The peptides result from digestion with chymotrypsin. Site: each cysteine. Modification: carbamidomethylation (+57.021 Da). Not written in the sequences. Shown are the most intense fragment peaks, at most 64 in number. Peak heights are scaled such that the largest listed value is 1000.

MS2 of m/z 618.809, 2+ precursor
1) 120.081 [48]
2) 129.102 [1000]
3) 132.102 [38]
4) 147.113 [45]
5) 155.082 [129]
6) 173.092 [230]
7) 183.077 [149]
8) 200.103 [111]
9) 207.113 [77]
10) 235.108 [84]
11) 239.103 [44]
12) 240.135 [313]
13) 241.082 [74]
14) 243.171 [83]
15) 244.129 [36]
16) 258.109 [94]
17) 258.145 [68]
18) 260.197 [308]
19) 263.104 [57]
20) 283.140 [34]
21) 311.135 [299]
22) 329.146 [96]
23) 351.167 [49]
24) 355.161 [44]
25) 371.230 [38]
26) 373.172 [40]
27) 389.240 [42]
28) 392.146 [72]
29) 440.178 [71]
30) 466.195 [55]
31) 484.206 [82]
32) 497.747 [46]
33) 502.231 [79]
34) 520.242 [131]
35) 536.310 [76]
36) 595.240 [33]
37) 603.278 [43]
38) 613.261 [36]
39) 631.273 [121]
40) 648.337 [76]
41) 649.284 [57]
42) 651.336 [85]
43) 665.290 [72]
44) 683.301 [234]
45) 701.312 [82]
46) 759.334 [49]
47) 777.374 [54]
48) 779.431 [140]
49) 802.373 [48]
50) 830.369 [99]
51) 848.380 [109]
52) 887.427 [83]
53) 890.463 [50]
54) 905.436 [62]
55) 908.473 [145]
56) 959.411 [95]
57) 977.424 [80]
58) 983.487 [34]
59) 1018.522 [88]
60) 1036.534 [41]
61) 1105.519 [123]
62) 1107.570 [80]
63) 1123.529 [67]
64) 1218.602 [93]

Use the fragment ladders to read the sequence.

The precursor ion at m/z 618.809 carries charge 2+, so its neutral mass is 1235.603 Da.

y series from the C-terminal end, starting value H2O + H+ (19.018):
y1 132.102: +113.084 = L/I
y2 260.197: +128.095 = K
y3 389.240: +129.043 = E
y4 536.310: +147.070 = F
y5 651.336: +115.026 = D
y6 779.431: +128.095 = K
y7 908.473: +129.042 = E
y8 1036.534: +128.061 = Q
y9 1107.570: +71.036 = A
What remains between the final y ion and the whole peptide (MH+)? 129.04 = E

b-ion ladder, read starting at the N-terminus, from a single proton (1.007):
b(n) 329.146: +328.139 = an unresolved gap
b(n) 701.312: +372.166 = possibly W + W
b(n) 848.380: +147.068 = F
b(n) 977.424: +129.044 = E
b(n) 1105.519: +128.095 = K
Interval from the last b ion to the full peptide (MH+ less H2O): 113.08 = L/I

EAQEKDFEKL, calculated mass 1235.603 Da, is the peptide that was matched. The steps do not tell L from I, so the letters chosen there are not shown by the ladders.

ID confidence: 99%
What each peak is:
immonium F 120.081
y1 132.102
a2 173.092
b2-H2O 183.077
AQ internal 200.103
DF-CO internal 235.108
EK-H2O internal 240.135
y2-NH3 243.171
KD internal 244.129
QE internal 258.109
EK internal 258.145
y2 260.197
DF internal 263.104
b3-H2O 311.135
b3 329.146
EKD-H2O internal 355.161
y3-H2O 371.230
EKD internal 373.172
y3 389.240
DFE internal 392.146
b4-H2O 440.178
EKDF internal 520.242
y4 536.310
y5 651.336
b6-H2O 683.301
b6 701.312
y6 779.431
b7-H2O 830.369
b7 848.380
y7-H2O 890.463
y7 908.473
b8-H2O 959.411
b8 977.424
y8-H2O 1018.522
y8 1036.534
b9 1105.519
y9 1107.570